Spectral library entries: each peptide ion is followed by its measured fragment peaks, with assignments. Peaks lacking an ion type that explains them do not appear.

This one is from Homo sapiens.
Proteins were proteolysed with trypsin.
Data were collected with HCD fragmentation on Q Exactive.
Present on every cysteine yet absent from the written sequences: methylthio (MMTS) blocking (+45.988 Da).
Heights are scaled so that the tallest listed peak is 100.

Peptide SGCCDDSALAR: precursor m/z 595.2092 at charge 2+
(896.362 33%)(y8)  (747.365 18%)(y7)  (632.334 17%)(y6)  (517.308 33%)(y5)  (430.278 11%)(y4)
(246.156 11%)(y2)  (175.119 41%)(y1)  (145.061 16%)(b2)  (117.066 12%)(a2)  (86.097 100%)(Imm-L/I)
Reliability: very strong

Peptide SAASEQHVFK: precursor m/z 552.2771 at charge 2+
(945.479 26%)(y8)  (874.433 14%)(y7)  (787.408 11%)(y6)  (658.365 5%)(y5)  (530.307 12%)(y4)
(482.202 4%)(int(SEQH))  (473.242 24%)(y8 2+)  (437.723 17%)(y7 2+)  (393.248 5%)(y3)  (294.180 20%)(y2)
(230.112 12%)(b3)  (159.076 100%)(b2)  (147.113 48%)(y1)  (131.081 82%)(a2)  (130.086 15%)(y1-NH3)
(129.102 40%)(y1-H2O)  (110.071 15%)(Imm-H)  (102.055 4%)(Imm-E)  (101.071 6%)(Imm-Q)  (84.081 25%)(Imm-K-NH3)
Reliability: very strong

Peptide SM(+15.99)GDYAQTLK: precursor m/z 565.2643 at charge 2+
(895.448 35%)(y8)  (723.403 14%)(y6)  (560.339 10%)(y5)  (489.305 4%)(y4)  (361.243 15%)(y3)
(260.196 4%)(y2)  (242.185 9%)(y2-H2O)  (235.074 18%)(b2)  (171.075 33%)(b2-CH4SO)  (147.112 38%)(y1)
(136.075 32%)(Imm-Y)  (130.086 21%)(y1-NH3)  (129.102 100%)(y1-H2O)  (101.071 14%)(Imm-Q)  (86.097 41%)(Imm-L/I)
(84.081 40%)(Imm-K-NH3)  (84.045 18%)(Imm-Q-NH3)
Reliability: very strong

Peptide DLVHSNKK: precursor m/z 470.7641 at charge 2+
(712.408 17%)(y6)  (613.341 44%)(y5)  (595.328 11%)(y5-H2O)  (476.283 25%)(y4)  (467.236 9%)(int(HSNK))
(465.244 5%)(b4)  (461.759 4%)(parent-H2O 2+)  (458.267 3%)(y4-H2O)  (437.250 3%)(a4)  (413.249 5%)(y7 2+)
(389.249 9%)(y3)  (356.708 23%)(y6 2+)  (339.141 3%)(int(HSN))  (307.174 24%)(y5 2+)  (298.169 10%)(y5-H2O 2+)
(275.208 3%)(y2)  (243.144 4%)(int(NK))  (237.135 9%)(int(VH))  (229.118 54%)(b2)  (225.098 3%)(int(HS))
(201.123 92%)(a2)  (147.113 23%)(y1)  (130.086 15%)(y1-NH3)  (129.102 100%)(y1-H2O)  (110.072 43%)(Imm-H)
(101.108 2%)(Imm-K)  (86.096 4%)(Imm-L/I)  (84.081 48%)(Imm-K-NH3)  (72.081 42%)(Imm-V)
Reliability: very strong

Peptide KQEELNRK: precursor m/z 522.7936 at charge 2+
(916.485 48%)(y7)  (899.457 13%)(y7-NH3)  (788.423 75%)(y6)  (771.390 5%)(y6-NH3)  (659.385 20%)(y5)
(530.341 9%)(y4)  (514.284 21%)(parent-NH3 2+)  (458.748 28%)(y7 2+)  (450.234 23%)(y7-NH3 2+)  (449.741 7%)(b7 2+)
(441.229 6%)(b7-NH3 2+)  (417.255 7%)(y3)  (257.160 5%)(b2)  (240.134 19%)(b2-NH3)  (239.151 5%)(b2-H2O)
(147.114 4%)(y1)  (129.103 87%)(y1-H2O)  (101.108 9%)(a1)  (101.072 7%)(Imm-Q)  (84.081 100%)(Imm-K-NH3)
Reliability: very strong

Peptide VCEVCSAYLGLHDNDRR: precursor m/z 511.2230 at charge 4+
(832.880 26%)(y14 2+)  (783.351 96%)(y13 2+)  (774.840 12%)(y13-NH3 2+)  (708.853 55%)(y12 2+)  (665.336 35%)(y11 2+)
(629.818 58%)(y10 2+)  (548.287 59%)(y9 2+)  (491.744 100%)(y8 2+)  (378.116 17%)(b3)  (331.220 39%)(y2)
(249.073 26%)(b2)  (221.078 60%)(a2)  (175.119 51%)(y1)
Reliability: very strong